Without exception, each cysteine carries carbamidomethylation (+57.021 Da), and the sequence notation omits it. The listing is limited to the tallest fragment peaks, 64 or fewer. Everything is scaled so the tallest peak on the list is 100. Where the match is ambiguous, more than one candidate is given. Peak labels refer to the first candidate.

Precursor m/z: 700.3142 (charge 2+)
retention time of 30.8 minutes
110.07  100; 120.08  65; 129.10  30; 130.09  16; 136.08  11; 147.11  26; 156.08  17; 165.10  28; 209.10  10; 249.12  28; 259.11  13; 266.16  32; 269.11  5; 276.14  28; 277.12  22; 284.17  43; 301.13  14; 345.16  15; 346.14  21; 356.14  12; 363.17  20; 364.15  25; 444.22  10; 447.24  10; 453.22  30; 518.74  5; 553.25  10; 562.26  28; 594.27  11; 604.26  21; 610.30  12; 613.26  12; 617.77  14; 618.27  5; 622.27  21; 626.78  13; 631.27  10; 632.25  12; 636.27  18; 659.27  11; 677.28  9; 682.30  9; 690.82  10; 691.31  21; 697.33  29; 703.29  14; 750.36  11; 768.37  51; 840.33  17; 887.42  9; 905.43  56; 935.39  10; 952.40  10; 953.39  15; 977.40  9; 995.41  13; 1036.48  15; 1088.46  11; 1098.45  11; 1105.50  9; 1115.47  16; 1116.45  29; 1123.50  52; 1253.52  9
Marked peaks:
  147.11 y1
  284.17 y2
  447.24 y3
  610.30 y4
  697.33 y5
  768.37 y6
  905.43 y7
  453.22 y7++
  1036.48 y8
  518.74 y8++
  1123.50 y9
  562.26 y9++
  626.78 y10++
  277.12 b2
  364.15 b3
  632.25 b5
  703.29 b6
  953.39 b8
  1116.45 b9
  1253.52 b10
  129.10 y1-H2O
  130.09 y1-NH3
  266.16 y2-H2O
  750.36 y6-H2O
  887.42 y7-H2O
  444.22 y7-H2O++
  1105.50 y9-H2O
  553.25 y9-H2O++
  617.77 y10-H2O++
  618.27 y10-NH3++
  259.11 b2-H2O
  346.14 b3-H2O
  1098.45 b9-H2O
  249.12 a2
  604.26 a5
  691.31 parent-H2O++
  209.10 int. HA
  269.11 int. MH
  301.13 int. YH
  356.14 int. SMH
  110.07 H immonium
  120.08 F immonium
  136.08 Y immonium
Possible sequences:
1. FQ(deam)SMHASYYHK, probability 0.90
2. FQSMHASYYHK as its M+1 isotope, probability 0.10
A deamidated peptide is hard to tell from a heavier isotope of the unmodified one.
Chemical formula: C64H86N16O18S
Calculated monoisotopic mass: 1398.6027 Da
Precursor error: +8.0 ppm
Intensity explained: 76%

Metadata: Sample origin: Homo sapiens. Digestion: trypsin. MS2 fragmentation method: HCD.